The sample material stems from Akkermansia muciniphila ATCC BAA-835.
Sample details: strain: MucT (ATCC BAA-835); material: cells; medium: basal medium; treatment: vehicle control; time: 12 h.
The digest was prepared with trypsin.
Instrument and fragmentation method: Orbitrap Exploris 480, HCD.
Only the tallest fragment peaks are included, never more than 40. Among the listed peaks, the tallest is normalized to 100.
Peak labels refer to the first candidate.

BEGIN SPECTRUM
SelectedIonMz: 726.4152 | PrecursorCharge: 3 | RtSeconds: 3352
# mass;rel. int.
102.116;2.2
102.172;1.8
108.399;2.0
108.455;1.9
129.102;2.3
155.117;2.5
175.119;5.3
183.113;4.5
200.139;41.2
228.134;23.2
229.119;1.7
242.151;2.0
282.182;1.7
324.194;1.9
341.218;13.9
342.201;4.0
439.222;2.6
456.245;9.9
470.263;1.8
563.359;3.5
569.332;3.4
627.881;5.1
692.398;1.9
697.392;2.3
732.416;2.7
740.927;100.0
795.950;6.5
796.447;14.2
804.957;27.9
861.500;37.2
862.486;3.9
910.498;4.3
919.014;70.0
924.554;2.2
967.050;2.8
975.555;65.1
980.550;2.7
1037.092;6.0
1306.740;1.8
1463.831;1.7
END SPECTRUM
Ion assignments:
175.119: y1
200.139: a2
228.134: b2
229.119: internal LD
242.151: internal LQ
324.194: b3-NH3
341.218: b3
342.201: internal LLD
439.222: b4-NH3
456.245: b4
470.263: internal LDLQ
563.359: y10++
569.332: b5
627.881: y11++
692.398: y12++
697.392: b6
732.416: y13-NH3++
740.927: y13++
795.950: y14-H2O++
796.447: y14-NH3++
804.957: y14++
861.500: y15++
910.498: y16-NH3++
919.014: y16++
967.050: y17-NH3++
975.555: y17++
1463.831: y13-NH3
Potential peptides: {"NLLDLQPEEAIAAILRLER": "near certain"}
Precursor mass error: +1.0 ppm
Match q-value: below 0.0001
Protein: DNA topoisomerase (ATP-hydrolyzing) (Amuc_1286, B2URM6)
Position in protein: 613-631
Precursor neutral mass: 2176.224 Da
Residues the ladder does not order: N1-L2, A10-E18